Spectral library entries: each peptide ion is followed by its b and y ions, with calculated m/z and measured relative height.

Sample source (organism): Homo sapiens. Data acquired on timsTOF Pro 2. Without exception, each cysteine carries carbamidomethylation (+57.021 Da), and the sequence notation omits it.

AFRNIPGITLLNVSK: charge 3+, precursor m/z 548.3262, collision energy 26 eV
234.145[123] = y2
280.674[83] = y5^2+
301.674[84] = b5^2+
333.213[68] = y3
337.216[70] = y6^2+
350.200[175] = b6^2+
375.214[71] = b3
378.711[160] = b7^2+
387.740[109] = y7^2+
435.253[410] = b8^2+
444.282[72] = y8^2+
447.256[176] = y4
485.777[148] = b9^2+
489.257[375] = b4
521.319[481] = y10^2+
542.319[128] = b10^2+
560.340[1000] = y5
577.861[72] = y11^2+
598.861[89] = b11^2+
602.341[614] = b5
655.883[61] = b12^2+
673.424[608] = y6
705.417[44] = b13^2+
712.933[67] = y13^2+
748.933[95] = b14^2+
756.415[741] = b7
774.472[899] = y7
786.467[90] = y14^2+
869.499[317] = b8
887.556[88] = y8
944.578[179] = y9
970.547[199] = b9
1041.630[42] = y10
1083.631[37] = b10
1310.758[21] = b12

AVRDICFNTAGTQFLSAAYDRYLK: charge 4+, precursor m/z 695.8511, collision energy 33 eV
423.260[224] = y3
431.716[795] = b7^2+
442.241[333] = b4
464.748[686] = y7^2+
488.737[409] = b8^2+
539.261[1000] = b9^2+
543.783[552] = y9^2+
555.325[624] = b5
579.361[381] = y4
673.859[571] = y11^2+
694.388[390] = y5
715.356[190] = b6
737.888[514] = y12^2+
788.412[467] = y13^2+
791.378[119] = b14^2+
816.923[795] = y14^2+
852.441[286] = y15^2+
857.452[310] = y6
862.424[514] = b7
891.436[257] = b16^2+
902.965[357] = y16^2+
928.489[357] = y7
959.987[338] = y17^2+
976.467[681] = b8
999.526[224] = y8
1033.521[257] = y18^2+
1086.558[329] = y9
1199.642[529] = y10
1474.769[267] = y12

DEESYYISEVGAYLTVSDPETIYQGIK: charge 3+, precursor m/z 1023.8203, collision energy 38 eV
608.340[80] = y5
787.278[504] = b6
1048.567[947] = y9
1142.091[1000] = y21^2+
1250.626[717] = y11
1349.695[212] = y12

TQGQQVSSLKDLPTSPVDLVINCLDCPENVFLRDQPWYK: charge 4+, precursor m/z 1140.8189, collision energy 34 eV
415.194[440] = b4
642.321[433] = b6
643.341[664] = b12^2+
733.383[1000] = y11^2+
785.907[403] = b15^2+
941.481[821] = b18^2+
1047.557[761] = b20^2+
1177.538[627] = y18^2+
1234.080[813] = y19^2+
1285.675[813] = b12
1570.807[231] = b15

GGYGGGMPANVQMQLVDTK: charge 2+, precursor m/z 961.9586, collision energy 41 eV
363.187[485] = y3
449.178[404] = b6
575.340[318] = y5
580.218[1000] = b7
703.398[374] = y6
748.308[565] = b9
834.439[520] = y7
961.420[106] = b11
962.498[333] = y8
1061.566[318] = y9
1089.478[303] = b12
1175.609[338] = y10
1220.519[101] = b13
1343.699[303] = y12
1474.739[565] = y13
1560.730[288] = b16

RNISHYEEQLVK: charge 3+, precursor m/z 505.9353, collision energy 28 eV
244.166[554] = y4^2+
246.181[447] = y2
304.667[746] = b5^2+
384.235[460] = b3
450.720[576] = b7^2+
471.267[428] = b4
487.324[277] = y4
515.241[424] = b8^2+
523.269[406] = y8^2+
566.785[295] = y9^2+
579.270[527] = b9^2+
608.326[688] = b5
616.366[652] = y5
635.812[1000] = b10^2+
680.349[576] = y11^2+
685.347[348] = b11^2+
745.409[201] = y6
771.390[223] = b6
908.472[388] = y7
1029.475[254] = b8
1045.531[362] = y8
1132.563[433] = y9
1157.533[201] = b9
1270.617[277] = b10

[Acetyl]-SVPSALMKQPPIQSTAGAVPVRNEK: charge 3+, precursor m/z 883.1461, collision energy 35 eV
546.299[709] = y4
597.324[837] = b6
742.421[419] = y6
832.460[940] = y16^2+
841.489[803] = y7
868.456[915] = b17^2+
896.489[1000] = y17^2+
912.526[470] = y8
984.518[854] = b9

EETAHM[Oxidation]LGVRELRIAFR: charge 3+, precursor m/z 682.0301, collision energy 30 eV
259.092[480] = b2
360.140[480] = b3
431.177[335] = b4
807.456[1000] = y13^2+
842.975[379] = y14^2+
893.499[141] = y15^2+
958.020[464] = y16^2+

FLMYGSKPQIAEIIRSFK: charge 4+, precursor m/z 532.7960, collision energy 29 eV
261.160[269] = b2
482.285[923] = y8^2+
537.314[558] = y4
618.826[1000] = b11^2+
650.398[647] = y5
787.457[622] = y14^2+
868.988[628] = y15^2+
892.525[385] = y7
963.562[295] = y8
1301.758[583] = y11

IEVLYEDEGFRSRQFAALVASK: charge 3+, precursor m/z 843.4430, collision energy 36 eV
305.182[755] = y3
342.202[710] = b3
404.250[598] = y4
618.350[836] = b5
747.392[522] = b6
769.434[522] = y14^2+
833.955[705] = y15^2+
862.419[296] = b7
891.468[635] = y16^2+
935.460[698] = b15^2+
991.462[145] = b8
1037.521[673] = y18^2+
1094.063[1000] = y19^2+
1112.573[447] = b19^2+
1143.598[692] = y20^2+
1148.092[629] = b20^2+
1191.608[799] = b21^2+
1208.119[616] = y21^2+
1594.786[120] = b13

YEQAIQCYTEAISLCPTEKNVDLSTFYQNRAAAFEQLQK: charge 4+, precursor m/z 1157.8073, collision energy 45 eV
293.113[1000] = b2
421.172[799] = b3
492.209[326] = b4
516.314[708] = y4
605.293[569] = b5
733.352[375] = b6
1056.446[319] = b8
1157.493[701] = b9